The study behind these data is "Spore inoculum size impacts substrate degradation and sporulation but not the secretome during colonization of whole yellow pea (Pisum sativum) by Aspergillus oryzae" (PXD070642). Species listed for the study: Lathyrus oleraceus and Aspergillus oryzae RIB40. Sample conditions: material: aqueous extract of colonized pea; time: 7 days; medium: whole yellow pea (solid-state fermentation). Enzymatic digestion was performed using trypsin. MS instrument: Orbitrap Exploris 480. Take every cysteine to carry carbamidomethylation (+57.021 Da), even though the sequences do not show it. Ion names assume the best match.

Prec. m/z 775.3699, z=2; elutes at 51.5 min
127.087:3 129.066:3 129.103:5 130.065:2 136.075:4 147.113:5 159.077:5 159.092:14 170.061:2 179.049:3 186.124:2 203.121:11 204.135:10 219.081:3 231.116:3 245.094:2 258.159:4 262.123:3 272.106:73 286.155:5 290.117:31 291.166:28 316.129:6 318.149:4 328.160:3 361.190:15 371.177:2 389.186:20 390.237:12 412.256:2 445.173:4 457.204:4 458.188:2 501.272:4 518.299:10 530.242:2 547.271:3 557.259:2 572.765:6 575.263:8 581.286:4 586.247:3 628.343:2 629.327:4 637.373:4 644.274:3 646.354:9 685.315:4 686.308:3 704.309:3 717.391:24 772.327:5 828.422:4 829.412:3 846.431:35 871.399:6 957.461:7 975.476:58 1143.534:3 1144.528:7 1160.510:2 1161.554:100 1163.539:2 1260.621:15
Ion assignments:
- 147.113: y1+
- 204.135: y2+
- 291.166: y3+
- 390.237: y4+
- 518.299: y5+
- 646.354: y6+
- 717.391: y7+
- 846.431: y8+
- 975.476: y9+
- 1161.554: y10+
- 581.286: y10++
- 1260.621: y11+
- 159.077: b2+
- 290.117: b3+
- 389.186: b4+
- 575.263: b5+
- 704.309: b6+
- 1160.510: b10+
- 129.103: y1-H2O+
- 186.124: y2-H2O+
- 501.272: y5-NH3+
- 628.343: y6-H2O+
- 629.327: y6-NH3+
- 828.422: y8-H2O+
- 829.412: y8-NH3+
- 957.461: y9-H2O+
- 1143.534: y10-H2O+
- 1144.528: y10-NH3+
- 572.765: y10-NH3++
- 272.106: b3-H2O+
- 371.177: b4-H2O+
- 557.259: b5-H2O+
- 262.123: a3+
- 361.190: a4+
- 547.271: a5+
- 203.121: MV-CO internal
- 219.081: SM internal
- 231.116: MV internal
- 258.159: VW-CO internal
- 286.155: VW internal
- 316.129: WE internal
- 318.149: SMV internal
- 328.160: AQQ internal
- 445.173: WEE internal
- 457.204: EAQQ internal
- 458.188: EEAQ internal
- 159.092: imm(W)
Hits: {"ASMVWEEAQQVSGK": "high, 99%"}
PTMs: none; Calculated monoisotopic mass: 1548.7242 Da; Backbone bonds with an ion: 12 of 13; Precursor neutral mass: 1548.725 Da; Residues the ladder does not order: A1-S2